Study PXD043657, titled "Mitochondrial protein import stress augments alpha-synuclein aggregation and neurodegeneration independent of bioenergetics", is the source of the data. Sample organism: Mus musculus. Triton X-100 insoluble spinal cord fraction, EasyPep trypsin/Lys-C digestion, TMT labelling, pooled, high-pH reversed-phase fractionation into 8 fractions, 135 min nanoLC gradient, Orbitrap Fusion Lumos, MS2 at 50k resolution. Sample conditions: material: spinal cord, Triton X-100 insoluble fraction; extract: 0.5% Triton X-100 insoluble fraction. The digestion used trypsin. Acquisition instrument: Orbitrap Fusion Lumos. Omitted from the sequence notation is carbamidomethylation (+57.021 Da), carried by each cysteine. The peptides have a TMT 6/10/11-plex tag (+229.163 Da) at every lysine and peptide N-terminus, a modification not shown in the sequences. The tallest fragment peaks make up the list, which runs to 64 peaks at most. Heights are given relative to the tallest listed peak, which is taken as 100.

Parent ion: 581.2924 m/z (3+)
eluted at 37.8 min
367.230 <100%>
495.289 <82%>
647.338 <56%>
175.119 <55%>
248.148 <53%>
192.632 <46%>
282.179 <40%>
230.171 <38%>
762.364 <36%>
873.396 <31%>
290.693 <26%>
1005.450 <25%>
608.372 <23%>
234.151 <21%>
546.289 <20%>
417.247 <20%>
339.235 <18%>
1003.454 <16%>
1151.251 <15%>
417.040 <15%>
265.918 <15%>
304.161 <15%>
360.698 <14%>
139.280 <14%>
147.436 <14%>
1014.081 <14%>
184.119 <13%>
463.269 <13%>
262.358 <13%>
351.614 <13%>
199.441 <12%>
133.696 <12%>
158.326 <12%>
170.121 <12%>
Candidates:
- HQLEDQDTEIER: 0.99
Mods: only the fixed ones | Chemical formula: C69[13C]4H117N20[15N]O28 | Calculated monoisotopic mass: 1740.8481 Da | Intensity explained: 65% | Bond coverage: 10 of 11 | Organism: Mus musculus | Observed mass: 1740.855 Da | Order not shown by the fragments: D5-Q6
Matched peaks:
y1 175.119
y2 304.161
y3 417.247
y4 546.289
y5 647.338
y6 762.364
y8 1005.450
b1 367.230
b1²⁺ 184.119
b2 495.289
b2²⁺ 248.148
b3 608.372
y7-NH3 873.396
b4-NH3²⁺ 360.698
a1 339.235
intact tag 230.171